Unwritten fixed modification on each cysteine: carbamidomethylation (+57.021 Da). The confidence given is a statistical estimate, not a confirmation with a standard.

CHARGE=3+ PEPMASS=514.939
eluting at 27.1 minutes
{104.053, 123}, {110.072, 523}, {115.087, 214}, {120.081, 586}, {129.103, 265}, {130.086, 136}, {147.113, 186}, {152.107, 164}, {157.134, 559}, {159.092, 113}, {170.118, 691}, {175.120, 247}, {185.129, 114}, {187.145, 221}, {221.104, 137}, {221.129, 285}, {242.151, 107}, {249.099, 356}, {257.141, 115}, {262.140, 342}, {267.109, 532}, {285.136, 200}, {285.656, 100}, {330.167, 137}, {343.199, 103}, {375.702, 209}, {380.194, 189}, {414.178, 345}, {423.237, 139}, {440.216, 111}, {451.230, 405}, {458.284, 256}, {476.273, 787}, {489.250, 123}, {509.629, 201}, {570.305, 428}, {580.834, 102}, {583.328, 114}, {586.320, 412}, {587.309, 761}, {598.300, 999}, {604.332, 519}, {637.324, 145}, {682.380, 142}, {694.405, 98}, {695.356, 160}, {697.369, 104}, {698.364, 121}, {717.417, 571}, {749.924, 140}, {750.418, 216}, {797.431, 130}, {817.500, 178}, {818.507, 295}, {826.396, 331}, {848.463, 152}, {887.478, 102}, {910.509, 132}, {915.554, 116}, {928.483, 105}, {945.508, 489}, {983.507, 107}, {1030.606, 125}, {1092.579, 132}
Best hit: ALEHFPMLQK(+86.04)DK, probable, 90%
Modified residues: hydroxyisobutyrylation on K10; Formula: C70H111N17O20S; Calculated monoisotopic mass: 1541.7912 Da; Share of listed intensity explained: 68%; Bond coverage: 9 of 11; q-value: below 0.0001; Protein: Glycerol-3-phosphate dehydrogenase, mitochondrial (Gpd2, Q64521); Protein positions: 200-211; Organism: Mus musculus; Residues whose order the peaks leave open: A1-L2, E3-H4
Matched peaks: 598.300 (b(5)) | 476.273 (y(3)) | 587.309 (y(4)-17) | 120.081 (imm(F)) | 717.417 (y(5)) | 157.134 (a(2)) | 267.109 (int EH) | 110.072 (imm(H)) | 604.332 (y(4)) | 945.508 (y(7)) | 570.305 (a(5)) | 586.320 (y(4)-18) | 451.230 (b(4)) | 249.099 (int EH-18) | 414.178 (int EHF) | 262.140 (y(2)) | 826.396 (b(7)) | 129.103 (y(1)-18) | 285.136 (int HF) | 380.194 (int LEH) | 147.113 (y(1)) | 695.356 (b(6)) | 848.463 (y(6)) | 423.237 (a(4)) | 330.167 (int K(+86.04)D) | 130.086 (y(1)-17) | 1092.579 (y(8)) | 104.053 (imm(M)) | 257.141 (int HF-28) | 185.129 (b(2)) | 242.151 (int LQ) | 928.483 (y(7)-17) | 343.199 (int QK(+86.04))

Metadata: The analysed material came from Mus musculus. Proteolysis: trypsin. Spectra from Q Exactive Plus, fragmentation method HCD.